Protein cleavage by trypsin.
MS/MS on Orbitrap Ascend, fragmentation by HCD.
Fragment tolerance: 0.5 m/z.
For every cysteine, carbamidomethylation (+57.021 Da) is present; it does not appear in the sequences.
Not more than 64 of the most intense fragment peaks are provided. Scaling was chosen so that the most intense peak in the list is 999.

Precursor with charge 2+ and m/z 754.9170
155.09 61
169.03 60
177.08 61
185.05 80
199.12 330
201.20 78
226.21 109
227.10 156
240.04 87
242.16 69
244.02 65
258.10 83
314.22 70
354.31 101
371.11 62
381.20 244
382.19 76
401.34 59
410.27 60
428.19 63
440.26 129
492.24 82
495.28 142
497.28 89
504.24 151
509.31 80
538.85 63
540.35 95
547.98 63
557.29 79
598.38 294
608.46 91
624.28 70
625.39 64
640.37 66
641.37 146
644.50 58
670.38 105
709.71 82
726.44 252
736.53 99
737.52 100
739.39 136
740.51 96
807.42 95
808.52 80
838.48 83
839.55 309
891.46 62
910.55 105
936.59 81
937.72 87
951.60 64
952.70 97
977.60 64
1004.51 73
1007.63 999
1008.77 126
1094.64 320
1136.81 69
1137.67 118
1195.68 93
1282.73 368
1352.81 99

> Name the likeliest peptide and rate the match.
  LLSTSPALQGTPASR(+10.01) [confident]

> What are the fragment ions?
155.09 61 unassigned
169.03 60 unassigned
177.08 61 unassigned
185.05 80 y1
199.12 330 a2
201.20 78 unassigned
226.21 109 unassigned
227.10 156 b2
240.04 87 unassigned
242.16 69 unassigned
244.02 65 unassigned
258.10 83 unassigned
314.22 70 b3
354.31 101 unassigned
371.11 62 unassigned
381.20 244 unassigned
382.19 76 unassigned
401.34 59 unassigned
410.27 60 unassigned
428.19 63 unassigned
440.26 129 y4
492.24 82 unassigned
495.28 142 y10-H2O^2+
497.28 89 unassigned
504.24 151 y10^2+
509.31 80 unassigned
538.85 63 y11-H2O^2+
540.35 95 unassigned
547.98 63 y11^2+
557.29 79 unassigned
598.38 294 y6
608.46 91 unassigned
624.28 70 unassigned
625.39 64 unassigned
640.37 66 unassigned
641.37 146 unassigned
644.50 58 unassigned
670.38 105 b7
709.71 82 unassigned
726.44 252 y7
736.53 99 unassigned
737.52 100 unassigned
739.39 136 unassigned
740.51 96 unassigned
807.42 95 unassigned
808.52 80 unassigned
838.48 83 unassigned
839.55 309 y8
891.46 62 unassigned
910.55 105 y9
936.59 81 unassigned
937.72 87 unassigned
951.60 64 b10-NH3
952.70 97 unassigned
977.60 64 unassigned
1004.51 73 unassigned
1007.63 999 y10
1008.77 126 y10 13C
1094.64 320 y11
1136.81 69 unassigned
1137.67 118 unassigned
1195.68 93 y12
1282.73 368 y13
1352.81 99 unassigned